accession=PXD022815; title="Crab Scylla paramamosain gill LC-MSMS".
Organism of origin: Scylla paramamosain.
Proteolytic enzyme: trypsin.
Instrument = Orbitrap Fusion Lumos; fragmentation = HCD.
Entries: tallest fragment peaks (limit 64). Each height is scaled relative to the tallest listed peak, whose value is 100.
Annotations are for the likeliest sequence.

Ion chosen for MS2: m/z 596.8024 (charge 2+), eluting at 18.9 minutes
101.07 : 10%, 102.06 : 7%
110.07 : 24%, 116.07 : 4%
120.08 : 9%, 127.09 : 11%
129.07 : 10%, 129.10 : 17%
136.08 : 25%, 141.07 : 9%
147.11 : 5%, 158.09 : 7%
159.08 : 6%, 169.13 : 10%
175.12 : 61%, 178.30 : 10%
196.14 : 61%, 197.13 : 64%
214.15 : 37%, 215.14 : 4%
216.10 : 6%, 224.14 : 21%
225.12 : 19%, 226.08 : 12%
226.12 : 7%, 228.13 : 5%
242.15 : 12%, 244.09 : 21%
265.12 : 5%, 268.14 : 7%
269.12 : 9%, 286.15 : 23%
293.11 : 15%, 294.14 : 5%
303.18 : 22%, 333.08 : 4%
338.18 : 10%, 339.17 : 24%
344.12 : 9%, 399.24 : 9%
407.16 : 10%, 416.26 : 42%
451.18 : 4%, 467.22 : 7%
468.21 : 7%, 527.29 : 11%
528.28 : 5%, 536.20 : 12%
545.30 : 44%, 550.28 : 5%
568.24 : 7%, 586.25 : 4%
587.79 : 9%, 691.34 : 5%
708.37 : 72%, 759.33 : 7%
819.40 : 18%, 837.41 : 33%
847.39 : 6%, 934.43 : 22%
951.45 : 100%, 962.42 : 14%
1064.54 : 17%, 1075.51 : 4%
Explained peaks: 175.12 is y1 +R | 303.18 is y2 +Q | 416.26 is y3 +I | 545.30 is y4 +E | 708.37 is y5 +Y | 837.41 is y6 +E | 951.45 is y7 +N | 1064.54 is y8 +L | 242.15 is b2 +QL | 158.09 is y1-NH3 | 286.15 is y2-NH3 | 399.24 is y3-NH3 | 527.29 is y4-H2O | 528.28 is y4-NH3 | 691.34 is y5-NH3 | 819.40 is y6-H2O | 934.43 is y7-NH3 | 224.14 is b2-H2O | 225.12 is b2-NH3 | 338.18 is b3-H2O | 339.17 is b3-NH3 | 467.22 is b4-H2O | 468.21 is b4-NH3 | 759.33 is b6-H2O | 101.07 is a1 | 214.15 is a2 | 587.79 is precursor-H2O^2+ | 216.10 is NE-CO internal | 226.08 is NE-H2O internal | 228.13 is LN internal | 244.09 is NE internal | 265.12 is EY-CO internal | 293.11 is EY internal | 407.16 is NEY internal | 536.20 is NEYE internal | 102.06 is imm. E | 136.08 is imm. Y
Likeliest peptide: QLNEYEIQR
Estimated confidence: confident
Mods: none; Molecular formula: C51H81N15O18; Error: +1.5 ppm; Share of listed intensity explained: 70%; Cleavages seen: 8 of 8; Protein's organism: Scylla paramamosain; Precursor neutral mass: 1191.590 Da